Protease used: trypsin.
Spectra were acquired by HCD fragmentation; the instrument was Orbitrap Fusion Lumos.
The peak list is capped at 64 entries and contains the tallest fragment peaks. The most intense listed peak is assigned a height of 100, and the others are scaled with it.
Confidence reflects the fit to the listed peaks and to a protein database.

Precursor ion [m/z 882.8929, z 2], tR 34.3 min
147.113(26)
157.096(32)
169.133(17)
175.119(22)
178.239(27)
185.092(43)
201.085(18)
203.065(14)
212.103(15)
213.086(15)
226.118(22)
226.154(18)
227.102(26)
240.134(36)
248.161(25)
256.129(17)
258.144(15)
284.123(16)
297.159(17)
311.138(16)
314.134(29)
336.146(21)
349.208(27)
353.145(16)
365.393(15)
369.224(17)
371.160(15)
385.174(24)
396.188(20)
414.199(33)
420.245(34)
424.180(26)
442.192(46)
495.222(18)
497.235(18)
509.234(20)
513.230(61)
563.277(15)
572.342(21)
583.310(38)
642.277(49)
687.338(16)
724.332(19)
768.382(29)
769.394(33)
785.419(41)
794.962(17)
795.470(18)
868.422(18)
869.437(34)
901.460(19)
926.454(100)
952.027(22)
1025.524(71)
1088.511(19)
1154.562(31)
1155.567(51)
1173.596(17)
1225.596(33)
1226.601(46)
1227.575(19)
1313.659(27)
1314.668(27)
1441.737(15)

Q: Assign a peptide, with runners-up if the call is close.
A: DSVS[+79.9663]AAEVGTGQYATTK (good, 95%)

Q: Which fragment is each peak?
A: y1 at 147.113, b2 at 203.065, int. VGT-18 at 240.134, y2 at 248.161, int. VGT at 258.144, b3-18 at 284.123, y3 at 349.208, b4-98 at 371.160, y4 at 420.245, b5-98 at 442.192, b6-98 at 513.230, y5 at 583.310, b7-98 at 642.277, y7 at 768.382, y8 at 869.437, y9 at 926.454, y10 at 1025.524, y11 at 1154.562, y12 at 1225.596, y12+i at 1226.601